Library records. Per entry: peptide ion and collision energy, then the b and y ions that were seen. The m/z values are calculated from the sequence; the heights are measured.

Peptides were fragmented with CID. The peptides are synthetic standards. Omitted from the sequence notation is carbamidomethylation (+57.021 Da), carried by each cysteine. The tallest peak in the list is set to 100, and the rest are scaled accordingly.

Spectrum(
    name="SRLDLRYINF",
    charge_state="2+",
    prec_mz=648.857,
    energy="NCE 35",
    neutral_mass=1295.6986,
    masses=np.array([244.140, 280.129, 293.171, 357.224, 371.222, 393.213, 413.235, 452.754, 470.748, 472.251, 509.296, 556.277, 566.317, 585.336, 605.341, 712.378, 741.437, 825.462, 904.500, 940.489, 1017.584, 1053.573, 1131.627, 1209.674]),
    heights=np.array([5, 4, 1, 3, 9, 1, 2, 6, 1, 100, 10, 5, 56, 5, 5, 4, 3, 87, 1, 5, 1, 8, 1, 1]),
    ann=["b2", "y2", "b5++", "b3", "b6++", "y3", "y6++", "b7++", "y7++", "b4", "b8++", "y4", "b9++", "b5", "y9++", "y5", "b6", "y6", "b7", "y7", "b8", "y8", "b9", "y9"]
)

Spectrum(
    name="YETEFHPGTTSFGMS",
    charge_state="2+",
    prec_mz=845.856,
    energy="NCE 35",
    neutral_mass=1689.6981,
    masses=np.array([237.090, 293.113, 294.112, 394.161, 441.180, 481.206, 511.224, 523.203, 528.212, 582.254, 629.260, 649.280, 670.272, 699.803, 727.815, 730.308, 764.325, 787.329, 793.335, 807.331, 884.382, 904.384, 961.405, 1021.441, 1062.453, 1163.500, 1168.509, 1250.532, 1297.552, 1397.601, 1398.599, 1454.622, 1527.642, 1585.663]),
    heights=np.array([1, 6, 2, 3, 6, 1, 2, 4, 3, 2, 5, 1, 6, 22, 25, 2, 2, 3, 100, 34, 41, 1, 2, 15, 9, 10, 16, 12, 8, 20, 26, 12, 1, 1]),
    ann=["y2", "b2", "y3", "b3", "y4", "b8++", "y10++", "b4", "y5", "b10++", "y6", "y12++", "b5", "y13++", "b13++", "y7", "y14++", "y8", "b14++", "b6", "y9", "b7", "b8", "y10", "b9", "b10", "y11", "b11", "y12", "b12", "y13", "b13", "y14", "b14"]
)

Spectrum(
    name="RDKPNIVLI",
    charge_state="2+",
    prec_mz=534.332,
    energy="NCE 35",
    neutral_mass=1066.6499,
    masses=np.array([245.186, 249.145, 272.135, 306.167, 344.254, 362.709, 400.230, 412.243, 456.282, 457.338, 468.785, 497.283, 571.381, 611.326, 668.434, 724.410, 796.529, 823.478, 911.556, 936.562]),
    heights=np.array([11, 1, 6, 1, 1, 10, 11, 51, 2, 1, 100, 1, 1, 5, 3, 15, 1, 26, 1, 2]),
    ann=["y2", "b4++", "b2", "b5++", "y3", "b6++", "b3", "b7++", "y8++", "y4", "b8++", "b4", "y5", "b5", "y6", "b6", "y7", "b7", "y8", "b8"]
)

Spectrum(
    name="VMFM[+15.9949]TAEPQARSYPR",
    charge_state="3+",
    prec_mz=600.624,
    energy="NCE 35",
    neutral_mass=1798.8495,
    masses=np.array([231.116, 272.172, 375.206, 378.185, 435.235, 439.236, 487.762, 522.267, 525.220, 552.283, 587.802, 626.268, 638.326, 639.802, 678.368, 683.318, 697.305, 711.843, 749.405, 764.850, 785.378, 813.376, 826.347, 850.898, 877.464, 923.400, 974.517, 1051.459, 1103.559, 1122.496]),
    heights=np.array([9, 1, 2, 4, 1, 1, 38, 1, 10, 23, 16, 4, 32, 2, 1, 1, 6, 39, 1, 1, 100, 1, 6, 7, 1, 1, 1, 1, 1, 1]),
    ann=["b2", "y2", "y6++", "b3", "y3", "y7++", "y8++", "y4", "b4", "y9++", "y10++", "b5", "y11++", "b11++", "y5", "b12++", "b6", "y12++", "y6", "b13++", "y13++", "b14++", "b7", "y14++", "y7", "b8", "y8", "b9", "y9", "b10"]
)

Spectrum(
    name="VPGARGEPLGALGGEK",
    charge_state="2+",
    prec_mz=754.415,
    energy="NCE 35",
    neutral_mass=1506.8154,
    masses=np.array([254.150, 276.155, 325.187, 333.177, 382.706, 390.198, 421.243, 439.248, 481.288, 503.277, 503.282, 514.275, 538.310, 559.819, 574.320, 588.330, 592.325, 616.841, 627.844, 631.341, 656.354, 667.352, 681.362, 704.881, 744.425, 764.405, 841.478, 877.489, 934.510, 970.520, 1005.548, 1027.542, 1118.632, 1175.653, 1183.643, 1232.675, 1254.680, 1311.702, 1361.717, 1408.754]),
    heights=np.array([1, 6, 2, 13, 2, 39, 1, 6, 11, 36, 36, 1, 8, 5, 14, 3, 2, 8, 5, 41, 27, 75, 28, 100, 16, 2, 73, 33, 14, 4, 55, 14, 48, 22, 4, 27, 1, 8, 29, 1]),
    ann=["b3", "y2", "b4", "y3", "b8++", "y4", "y9++", "b9++", "b5", "b11++", "y5", "y11++", "b6", "b12++", "y6", "b13++", "y12++", "b14++", "y13++", "y7", "y14++", "b7", "b15++", "y15++", "y8", "b8", "y9", "b9", "b10", "y10", "b11", "y11", "b12", "b13", "y12", "b14", "y13", "y14", "b15", "y15"]
)

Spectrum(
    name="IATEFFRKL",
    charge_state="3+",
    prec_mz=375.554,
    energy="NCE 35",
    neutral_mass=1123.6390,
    masses=np.array([130.602, 132.102, 185.128, 208.653, 260.197, 282.187, 286.176, 355.721, 415.219, 416.298, 420.242, 433.232, 470.766, 497.279, 506.285, 562.287, 563.366, 709.356, 710.435, 839.477, 865.457, 940.525]),
    heights=np.array([1, 1, 9, 1, 1, 1, 1, 10, 1, 1, 2, 1, 100, 51, 95, 1, 1, 1, 2, 1, 1, 1]),
    ann=["y2++", "y1", "b2", "y3++", "y2", "y4++", "b3", "y5++", "b4", "y3", "y6++", "b7++", "y7++", "b8++", "y8++", "b5", "y4", "b6", "y5", "y6", "b7", "y7"]
)

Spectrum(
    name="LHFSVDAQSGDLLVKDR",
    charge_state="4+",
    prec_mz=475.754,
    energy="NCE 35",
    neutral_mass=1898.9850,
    masses=np.array([173.108, 175.119, 209.624, 243.129, 248.497, 251.150, 259.158, 290.146, 292.663, 334.857, 350.177, 377.544, 385.695, 398.219, 401.223, 418.241, 429.756, 439.565, 449.725, 458.267, 472.588, 485.251, 493.241, 501.783, 517.309, 521.751, 550.621, 565.812, 579.265, 584.319, 596.308, 601.330, 630.393, 635.807, 658.844, 692.349, 699.346, 708.378, 743.477, 770.383, 805.930, 825.428, 863.444, 898.442, 915.526]),
    heights=np.array([1, 1, 1, 1, 1, 3, 1, 1, 1, 4, 6, 12, 21, 2, 9, 1, 1, 9, 25, 33, 1, 4, 12, 100, 1, 1, 3, 25, 1, 10, 1, 6, 1, 1, 4, 1, 9, 1, 1, 7, 1, 1, 1, 1, 1]),
    ann=["y4+++", "y1", "y3++", "b4++", "y6+++", "b2", "y4++", "y2", "b5++", "y9+++", "b6++", "y10+++", "b7++", "b3", "y11+++", "y3", "y7++", "y12+++", "b8++", "y8++", "y13+++", "b4", "b9++", "y9++", "y4", "b10++", "y15+++", "y10++", "b11++", "b5", "y16+++", "y11++", "y5", "b12++", "y12++", "b13++", "b6", "y13++", "y6", "b7", "b15++", "y15++", "b16++", "b8", "y8"]
)

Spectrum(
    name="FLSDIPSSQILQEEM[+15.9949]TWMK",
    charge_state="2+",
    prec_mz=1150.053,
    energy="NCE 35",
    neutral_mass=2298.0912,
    masses=np.array([348.192, 463.219, 464.233, 565.280, 576.303, 606.275, 662.817, 673.356, 712.316, 760.388, 813.879, 841.358, 847.420, 862.405, 918.947, 970.401, 975.478, 976.461, 1019.977, 1076.519, 1088.562, 1098.459, 1201.646, 1211.543, 1324.628, 1329.705, 1452.686, 1458.747, 1539.718, 1587.790, 1626.750, 1723.803, 1734.825, 1835.873, 1836.887, 1951.914]),
    heights=np.array([2, 18, 8, 7, 26, 1, 4, 2, 6, 3, 1, 16, 3, 66, 22, 27, 7, 7, 8, 3, 18, 32, 11, 35, 15, 7, 8, 9, 8, 6, 6, 100, 2, 3, 5, 1]),
    ann=["b3", "b4", "y3", "y4", "b5", "y9++", "y10++", "b6", "y5", "b7", "y13++", "y6", "b8", "y14++", "y15++", "y7", "b9", "y16++", "y17++", "y18++", "b10", "y8", "b11", "y9", "y10", "b12", "y11", "b13", "y12", "b14", "y13", "y14", "b15", "b16", "y15", "y16"]
)